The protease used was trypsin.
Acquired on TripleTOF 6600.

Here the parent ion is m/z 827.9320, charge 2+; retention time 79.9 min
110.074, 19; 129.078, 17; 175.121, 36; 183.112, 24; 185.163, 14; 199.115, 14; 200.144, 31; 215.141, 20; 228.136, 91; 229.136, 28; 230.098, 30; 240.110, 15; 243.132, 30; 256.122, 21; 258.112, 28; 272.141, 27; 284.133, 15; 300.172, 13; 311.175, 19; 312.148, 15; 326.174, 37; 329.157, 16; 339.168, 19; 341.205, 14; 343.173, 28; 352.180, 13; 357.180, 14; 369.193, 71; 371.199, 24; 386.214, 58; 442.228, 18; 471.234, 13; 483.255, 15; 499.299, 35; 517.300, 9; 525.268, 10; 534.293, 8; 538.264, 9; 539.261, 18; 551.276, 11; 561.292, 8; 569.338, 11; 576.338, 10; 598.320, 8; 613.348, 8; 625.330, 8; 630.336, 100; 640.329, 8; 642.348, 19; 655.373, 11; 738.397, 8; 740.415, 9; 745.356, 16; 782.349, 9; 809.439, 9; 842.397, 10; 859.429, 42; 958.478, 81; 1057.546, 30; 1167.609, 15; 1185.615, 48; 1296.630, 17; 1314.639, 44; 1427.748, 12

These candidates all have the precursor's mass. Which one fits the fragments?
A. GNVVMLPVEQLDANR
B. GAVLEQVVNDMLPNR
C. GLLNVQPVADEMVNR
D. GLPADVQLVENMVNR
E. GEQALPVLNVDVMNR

Choice B, GAVLEQVVNDMLPNR. Matched b and y ions stand at 1 for A, 12 for B, 1 for C, 1 for D and 1 for E.

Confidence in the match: confident
Identified fragments:
ion	m/z
y5+	630.336
b3+	228.136
y8+	958.478
y3-NH3+	369.193
y3+	386.214
y10+	1185.615
y11+	1314.639
y1+	175.121
y4+	499.299
y9+	1057.546
internal LE	243.132
internal LE-CO	215.141
internal EQV-H2O	339.168
y11-H2O+	1296.630
y6+	745.356
y10-H2O+	1167.609
internal EQV	357.180
y8-NH3++	471.234
y12+	1427.748
y7-NH3+	842.397
b6+	598.320